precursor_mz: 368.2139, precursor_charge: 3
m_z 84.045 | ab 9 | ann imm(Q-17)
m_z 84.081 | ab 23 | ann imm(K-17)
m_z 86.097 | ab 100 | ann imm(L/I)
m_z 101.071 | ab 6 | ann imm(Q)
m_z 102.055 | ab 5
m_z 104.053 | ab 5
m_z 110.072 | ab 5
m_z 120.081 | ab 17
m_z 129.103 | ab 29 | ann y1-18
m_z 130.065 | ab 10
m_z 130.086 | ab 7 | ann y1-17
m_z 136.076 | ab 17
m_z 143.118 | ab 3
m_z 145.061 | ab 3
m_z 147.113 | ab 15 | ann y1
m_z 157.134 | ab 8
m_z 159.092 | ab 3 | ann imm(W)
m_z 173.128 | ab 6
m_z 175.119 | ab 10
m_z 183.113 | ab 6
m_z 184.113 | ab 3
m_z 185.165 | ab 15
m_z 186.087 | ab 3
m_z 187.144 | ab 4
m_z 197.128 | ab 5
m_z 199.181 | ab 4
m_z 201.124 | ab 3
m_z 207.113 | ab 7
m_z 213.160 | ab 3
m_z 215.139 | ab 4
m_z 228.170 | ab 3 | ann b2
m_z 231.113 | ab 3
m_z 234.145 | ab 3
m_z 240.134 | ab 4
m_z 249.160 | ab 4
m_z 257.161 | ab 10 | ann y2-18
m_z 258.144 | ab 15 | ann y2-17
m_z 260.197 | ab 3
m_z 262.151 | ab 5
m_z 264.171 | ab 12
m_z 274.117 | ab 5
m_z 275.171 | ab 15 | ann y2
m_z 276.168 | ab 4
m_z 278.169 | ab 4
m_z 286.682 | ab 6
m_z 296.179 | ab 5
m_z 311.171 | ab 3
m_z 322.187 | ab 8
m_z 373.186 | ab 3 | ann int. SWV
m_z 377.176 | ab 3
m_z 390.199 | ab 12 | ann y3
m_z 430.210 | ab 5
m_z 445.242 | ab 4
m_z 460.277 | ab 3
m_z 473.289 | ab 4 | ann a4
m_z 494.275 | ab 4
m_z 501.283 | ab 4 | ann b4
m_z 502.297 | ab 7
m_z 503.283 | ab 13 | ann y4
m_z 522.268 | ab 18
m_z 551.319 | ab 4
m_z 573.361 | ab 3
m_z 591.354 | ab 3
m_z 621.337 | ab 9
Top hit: VKSWVIDQK - 99%
Calculated mass: 1101.6182 Da
Mass error: +1.5 ppm
Matched intensity: 49%
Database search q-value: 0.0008
Neutral mass: 1101.620 Da
Order not fixed by the main ion series: V1-K2, S3-W4

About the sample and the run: The study covers Homo sapiens and Mus musculus. The peptides result from digestion with trypsin. The mass spectrometer was Q Exactive.